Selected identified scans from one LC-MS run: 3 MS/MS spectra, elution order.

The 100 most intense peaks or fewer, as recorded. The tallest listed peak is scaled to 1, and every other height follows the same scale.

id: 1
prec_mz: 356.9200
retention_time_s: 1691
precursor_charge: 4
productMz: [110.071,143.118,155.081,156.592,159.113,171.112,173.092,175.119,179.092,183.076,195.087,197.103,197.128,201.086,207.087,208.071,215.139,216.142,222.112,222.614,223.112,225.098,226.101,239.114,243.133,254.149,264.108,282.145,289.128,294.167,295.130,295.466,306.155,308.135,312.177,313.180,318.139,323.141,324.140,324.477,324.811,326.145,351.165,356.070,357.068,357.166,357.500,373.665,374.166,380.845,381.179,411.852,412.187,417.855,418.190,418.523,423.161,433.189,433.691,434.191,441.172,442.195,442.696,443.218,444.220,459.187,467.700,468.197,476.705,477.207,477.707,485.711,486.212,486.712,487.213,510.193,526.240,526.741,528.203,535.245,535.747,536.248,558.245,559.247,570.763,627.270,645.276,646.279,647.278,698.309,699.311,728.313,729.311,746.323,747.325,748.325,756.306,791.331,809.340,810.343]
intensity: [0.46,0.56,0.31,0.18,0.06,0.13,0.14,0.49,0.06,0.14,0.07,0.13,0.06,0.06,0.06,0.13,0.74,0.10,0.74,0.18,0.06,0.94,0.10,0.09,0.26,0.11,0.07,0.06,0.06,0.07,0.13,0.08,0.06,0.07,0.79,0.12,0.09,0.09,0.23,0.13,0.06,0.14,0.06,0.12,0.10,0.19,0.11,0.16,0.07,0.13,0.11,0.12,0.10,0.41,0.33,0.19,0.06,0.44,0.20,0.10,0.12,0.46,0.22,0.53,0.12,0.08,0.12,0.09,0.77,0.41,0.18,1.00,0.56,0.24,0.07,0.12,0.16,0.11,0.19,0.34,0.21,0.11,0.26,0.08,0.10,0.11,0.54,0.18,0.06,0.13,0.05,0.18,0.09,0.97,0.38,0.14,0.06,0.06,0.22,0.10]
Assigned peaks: y1 = 175.119 | y2 = 312.177 | y2++ = 156.592 | y3 = 443.218 | y3++ = 222.112 | y4 = 558.245 | y5 = 645.276 | y5++ = 323.141 | y6 = 746.323 | y6++ = 373.665 | y7++ = 442.195 | y7+++ = 295.130 | y8++ = 485.711 | y8+++ = 324.140 | y9++ = 535.245 | y10++ = 570.763 | y10+++ = 380.845 | y2-H2O = 294.167 | y5-H2O = 627.270 | y6-H2O = 728.313 | y7-H2O++ = 433.189 | y8-H2O++ = 476.705 | y9-H2O++ = 526.240 | int(AV-CO) = 143.118 | int(AV) = 171.112 | int(EA-CO) = 173.092 | int(EA-H2O) = 183.076 | int(SH-CO) = 197.103 | int(EA) = 201.086 | int(SH-H2O) = 207.087 | int(SH) = 225.098 | int(HT) = 239.114 | int(SHT-H2O) = 308.135 | int(SHT) = 326.145 | int(HTSD) = 441.172 | Imm-H = 110.071 | y3++ M+1 = 222.614 | int(SH) M+1 = 226.101 | y7+++ M+1 = 295.466 | y2 M+1 = 313.180 | y8+++ M+1 = 324.477 | y8+++ M+2 = 324.811 | y6++ M+1 = 374.166 | y10+++ M+1 = 381.179 | y7-H2O++ M+1 = 433.691 | y7-H2O++ M+2 = 434.191 | y7++ M+1 = 442.696 | y3 M+1 = 444.220 | y8-H2O++ M+1 = 477.207 | y8-H2O++ M+2 = 477.707 | y8++ M+1 = 486.212 | y8++ M+2 = 486.712 | y8++ M+3 = 487.213 | y9-H2O++ M+1 = 526.741 | y9++ M+1 = 535.747 | y9++ M+2 = 536.248 | y4 M+1 = 559.247 | y5 M+1 = 646.279 | y5 M+2 = 647.278 | y6-H2O M+1 = 729.311 | y6 M+1 = 747.325 | y6 M+2 = 748.325
Proposed sequence: [Acetyl]-LEAVSHTSDMHR 99%
Calculated mass: 1423.6514 Da
Explained intensity: 75%
Backbone bonds with an ion: 10 of 11
Protein match: Adenylyl cyclase-associated protein 1 (CAP1, Q01518)
Measured neutral mass: 1423.651 Da
Order taken from the database: L1-E2

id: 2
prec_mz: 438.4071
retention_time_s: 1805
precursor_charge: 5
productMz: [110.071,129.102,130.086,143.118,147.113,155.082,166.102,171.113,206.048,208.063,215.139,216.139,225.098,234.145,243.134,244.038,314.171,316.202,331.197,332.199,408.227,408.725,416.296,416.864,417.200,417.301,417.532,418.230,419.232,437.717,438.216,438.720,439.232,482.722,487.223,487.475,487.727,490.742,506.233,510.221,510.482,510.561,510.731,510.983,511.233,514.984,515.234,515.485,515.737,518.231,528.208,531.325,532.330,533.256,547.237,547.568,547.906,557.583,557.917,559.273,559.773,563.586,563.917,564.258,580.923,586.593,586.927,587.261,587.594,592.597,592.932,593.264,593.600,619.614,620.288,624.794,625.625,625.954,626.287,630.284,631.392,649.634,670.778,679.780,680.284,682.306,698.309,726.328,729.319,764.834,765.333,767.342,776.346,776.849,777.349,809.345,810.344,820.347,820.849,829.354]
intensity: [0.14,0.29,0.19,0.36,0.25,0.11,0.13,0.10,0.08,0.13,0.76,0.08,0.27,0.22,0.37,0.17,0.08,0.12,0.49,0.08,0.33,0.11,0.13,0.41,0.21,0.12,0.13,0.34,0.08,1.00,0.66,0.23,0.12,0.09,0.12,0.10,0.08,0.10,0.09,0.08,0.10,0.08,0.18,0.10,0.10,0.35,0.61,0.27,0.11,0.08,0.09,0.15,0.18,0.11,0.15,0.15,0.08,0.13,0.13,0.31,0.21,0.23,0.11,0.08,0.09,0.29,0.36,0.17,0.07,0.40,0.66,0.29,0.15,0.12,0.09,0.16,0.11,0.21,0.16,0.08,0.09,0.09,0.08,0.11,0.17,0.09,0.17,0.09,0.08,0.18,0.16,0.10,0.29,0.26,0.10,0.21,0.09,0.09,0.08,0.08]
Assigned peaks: y1 = 147.113 | y2 = 234.145 | y3 = 331.197 | y3++ = 166.102 | y4 = 418.230 | y5 = 533.256 | y9++ = 490.742 | y10++ = 559.273 | y11++ = 624.794 | y11+++ = 416.864 | y12++ = 682.306 | y14++ = 776.346 | y15+++ = 563.586 | y16+++ = 592.597 | y17+++ = 625.625 | b2 = 243.134 | b3 = 314.171 | y1-H2O = 129.102 | y1-NH3 = 130.086 | a2 = 215.139 | Imm-H = 110.071 | y3 M+1 = 332.199 | y11+++ M+1 = 417.200 | y11+++ M+2 = 417.532 | y4 M+1 = 419.232 | y10++ M+1 = 559.773 | y15+++ M+1 = 563.917 | y16+++ M+1 = 592.932 | y16+++ M+2 = 593.264 | y16+++ M+3 = 593.600 | y17+++ M+1 = 625.954 | y17+++ M+2 = 626.287 | y14++ M+1 = 776.849 | y14++ M+2 = 777.349
Proposed sequence: LEAVSHTSDMHRGYADSPSK 99%
Calculated mass: 2187.0015 Da
Explained intensity: 43%
Backbone bonds with an ion: 14 of 19
Protein match: Adenylyl cyclase-associated protein 1 (CAP1, Q01518)
Measured neutral mass: 2186.999 Da
Order taken from the database: L1-E2, T7-S8, R12-A15

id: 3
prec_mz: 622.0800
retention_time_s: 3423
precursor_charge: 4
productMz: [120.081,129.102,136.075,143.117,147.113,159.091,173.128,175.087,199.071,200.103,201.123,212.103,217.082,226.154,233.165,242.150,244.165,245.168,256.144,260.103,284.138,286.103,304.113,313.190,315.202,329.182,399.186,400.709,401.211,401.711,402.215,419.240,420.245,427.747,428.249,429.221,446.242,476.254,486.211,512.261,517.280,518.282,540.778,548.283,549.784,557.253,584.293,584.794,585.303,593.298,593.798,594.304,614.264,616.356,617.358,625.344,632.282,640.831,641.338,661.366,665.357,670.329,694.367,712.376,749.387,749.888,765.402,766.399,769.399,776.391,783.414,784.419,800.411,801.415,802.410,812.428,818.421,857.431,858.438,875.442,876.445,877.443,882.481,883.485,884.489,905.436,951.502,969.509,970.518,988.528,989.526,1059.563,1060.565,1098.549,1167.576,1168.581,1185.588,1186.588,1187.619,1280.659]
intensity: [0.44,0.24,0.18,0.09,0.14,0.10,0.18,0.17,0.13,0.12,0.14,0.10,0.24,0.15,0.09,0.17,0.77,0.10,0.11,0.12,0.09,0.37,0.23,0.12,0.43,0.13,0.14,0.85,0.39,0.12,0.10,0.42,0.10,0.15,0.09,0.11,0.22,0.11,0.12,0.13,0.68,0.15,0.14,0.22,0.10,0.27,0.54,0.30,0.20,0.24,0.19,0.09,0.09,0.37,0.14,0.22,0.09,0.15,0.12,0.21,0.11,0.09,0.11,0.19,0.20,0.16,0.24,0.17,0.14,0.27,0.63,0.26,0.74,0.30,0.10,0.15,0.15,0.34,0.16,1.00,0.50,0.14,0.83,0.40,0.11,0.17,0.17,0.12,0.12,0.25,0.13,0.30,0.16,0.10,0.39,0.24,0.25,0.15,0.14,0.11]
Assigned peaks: y1 = 147.113 | y2 = 244.165 | y3 = 315.202 | y4 = 446.242 | y5 = 517.280 | y7 = 818.421 | y8 = 875.442 | y9 = 988.528 | y10 = 1059.563 | y11 = 1187.619 | y13++ = 694.367 | b4 = 512.261 | b5 = 625.344 | b6 = 712.376 | b7 = 783.414 | b8 = 882.481 | b9 = 969.509 | b10 = 1098.549 | b10++ = 549.784 | b11 = 1185.588 | b11++ = 593.298 | b14++ = 749.387 | y1-H2O = 129.102 | y2-H2O = 226.154 | b7-H2O = 765.402 | b9-H2O = 951.502 | b9-H2O++ = 476.254 | b10-H2O++ = 540.778 | b11-H2O = 1167.576 | b11-H2O++ = 584.293 | b12-H2O = 1280.659 | b12-H2O++ = 640.831 | a2 = 233.165 | int(LS-CO) = 173.128 | int(SE-H2O) = 199.071 | int(QA) = 200.103 | int(LS) = 201.123 | int(SE) = 217.082 | int(IQ) = 242.150 | int(GW[Oxidation]) = 260.103 | int(SES-H2O) = 286.103 | int(SES) = 304.113 | int(SIQ) = 329.182 | Imm-F = 120.081 | Imm-W = 159.091 | y2 M+1 = 245.168 | y5 M+1 = 518.282 | b11-H2O++ M+1 = 584.794 | b11++ M+1 = 593.798 | b11++ M+2 = 594.304 | b12-H2O++ M+1 = 641.338 | b14++ M+1 = 749.888 | b7-H2O M+1 = 766.399 | b7 M+1 = 784.419 | y8 M+1 = 876.445 | y8 M+2 = 877.443 | b8 M+1 = 883.485 | b8 M+2 = 884.489 | b9 M+1 = 970.518 | y9 M+1 = 989.526 | y10 M+1 = 1060.565 | b11-H2O M+1 = 1168.581 | b11 M+1 = 1186.588
Proposed sequence: LFNHLSAVSESIQALGW[Oxidation]VAMAPK 95%
Calculated mass: 2484.2835 Da
Explained intensity: 67%
Backbone bonds with an ion: 18 of 22
Protein match: Adenylyl cyclase-associated protein 1 (CAP1, Q01518)
Measured neutral mass: 2484.291 Da
Order taken from the database: L1-H4, W17-V18

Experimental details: Origin (species): Homo sapiens. Enzyme: trypsin. Frag. method: HCD.